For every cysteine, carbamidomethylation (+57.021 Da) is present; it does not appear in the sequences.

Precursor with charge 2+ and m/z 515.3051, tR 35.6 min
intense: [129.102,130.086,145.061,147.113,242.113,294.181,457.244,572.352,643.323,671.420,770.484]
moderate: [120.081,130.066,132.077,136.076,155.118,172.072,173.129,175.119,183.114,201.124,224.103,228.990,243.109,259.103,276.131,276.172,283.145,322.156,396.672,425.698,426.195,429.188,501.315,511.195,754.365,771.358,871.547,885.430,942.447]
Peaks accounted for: 671.420: y6 | 572.352: y5 | 242.113: b3-H2O | 770.484: y7 | 501.315: y4 | 175.119: y1
Rank 1: ASTVVANVLR
Match probability: 99%
Elemental formula: C44H80N14O14
Bond coverage: 5 of 9
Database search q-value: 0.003
Observed mass: 1028.596 Da
Residues whose order the peaks leave open: A1-T3, N7-L9

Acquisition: Recorded for this sample: organism: Metallosphaera javensis and Candidatus Micrarchaeota ARM-1; material: whole cells; treatment: co-culture with symbiont ARM-1. Enzymatic digestion was performed using trypsin. The mass spectrometer used was Orbitrap Exploris 480, with HCD as the fragmentation method.